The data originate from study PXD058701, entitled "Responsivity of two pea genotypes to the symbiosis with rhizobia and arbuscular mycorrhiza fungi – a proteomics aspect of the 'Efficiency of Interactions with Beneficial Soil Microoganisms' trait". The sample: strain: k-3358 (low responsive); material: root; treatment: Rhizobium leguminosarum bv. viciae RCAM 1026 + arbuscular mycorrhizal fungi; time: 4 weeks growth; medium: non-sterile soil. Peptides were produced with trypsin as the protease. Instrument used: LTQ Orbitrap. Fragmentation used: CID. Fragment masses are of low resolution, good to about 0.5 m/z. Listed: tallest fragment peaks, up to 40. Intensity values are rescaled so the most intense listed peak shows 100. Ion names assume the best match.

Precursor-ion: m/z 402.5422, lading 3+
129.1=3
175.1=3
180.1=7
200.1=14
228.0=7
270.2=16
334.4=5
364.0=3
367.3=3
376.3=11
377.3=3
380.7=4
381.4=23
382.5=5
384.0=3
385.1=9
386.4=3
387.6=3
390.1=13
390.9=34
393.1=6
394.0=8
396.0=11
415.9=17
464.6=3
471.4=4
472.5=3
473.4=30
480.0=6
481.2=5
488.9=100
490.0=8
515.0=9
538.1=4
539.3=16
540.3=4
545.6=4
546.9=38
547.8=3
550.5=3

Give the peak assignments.
y1 +R 175.1 | y6(2+) 415.9 | y7(2+) +D 473.4 | y8(2+) +M[Oxidation] 546.9 | b3 +IM[Oxidation]D 376.3 | b6-18(2+) 394.0 | b4 or y4 539.3 | b3 iso1 377.3

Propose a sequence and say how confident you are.
IM[Oxidation]DYKHNIR (99%)

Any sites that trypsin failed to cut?
Number missed: 1, directly after K5.

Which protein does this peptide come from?
Pre-tRNA nuclear export protein (KIW84_010203, A0A9D5BB72, Pisum sativum), residues 71 to 79; the same sequence is also encoded elsewhere (other genes: 2).

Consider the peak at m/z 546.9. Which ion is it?
The ion y8(2+) accounts for m/z 546.9: the last 8 residues (MDYKHNIR), charge 2+.

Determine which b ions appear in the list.
b3.